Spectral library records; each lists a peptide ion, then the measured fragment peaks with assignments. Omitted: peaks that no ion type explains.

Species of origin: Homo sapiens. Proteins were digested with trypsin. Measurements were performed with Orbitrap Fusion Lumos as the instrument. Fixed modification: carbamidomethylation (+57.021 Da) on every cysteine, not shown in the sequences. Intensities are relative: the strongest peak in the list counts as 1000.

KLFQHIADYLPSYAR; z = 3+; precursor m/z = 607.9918
175.118 / 96 (y1)
297.155 / 143 (y5++)
379.208 / 56 (internal QHI)
413.194 / 47 (internal FQH)
468.749 / 64 (b8-NH3++)
477.263 / 288 (b8++)
496.251 / 113 (y4)
558.798 / 51 (b9++)
575.298 / 48 (y5-H2O)
593.304 / 1000 (y5)
654.372 / 154 (b5)
706.384 / 70 (y6)
869.447 / 86 (y7)
953.519 / 77 (b8)
984.484 / 119 (y8)
1055.515 / 195 (y9)
1116.578 / 138 (b9)
Match confidence: secure, 99%

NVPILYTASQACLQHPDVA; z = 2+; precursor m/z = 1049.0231
186.123 / 558 (a2)
214.118 / 410 (b2)
311.173 / 286 (b3)
324.229 / 738 (internal PIL)
487.290 / 261 (internal PILY)
538.267 / 396 (y5)
939.433 / 406 (y8)
1010.489 / 419 (y9)
1225.573 / 575 (y11)
1296.579 / 283 (y12)
1397.651 / 1000 (y13)
1560.716 / 941 (y14)
1673.792 / 266 (y15)
Match confidence: secure, 99%

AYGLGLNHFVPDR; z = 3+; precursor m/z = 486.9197
136.075 / 1000 (immonium Y)
175.118 / 575 (y1)
207.112 / 765 (a2)
228.134 / 199 (internal GLG)
235.106 / 115 (b2)
292.130 / 94 (b3)
387.198 / 451 (y3)
527.774 / 158 (y9++)
604.312 / 121 (y11-NH3++)
612.826 / 467 (y11++)
633.333 / 290 (y5)
770.391 / 257 (y6)
884.435 / 228 (y7)
1054.542 / 97 (y9)
Match confidence: secure, 99%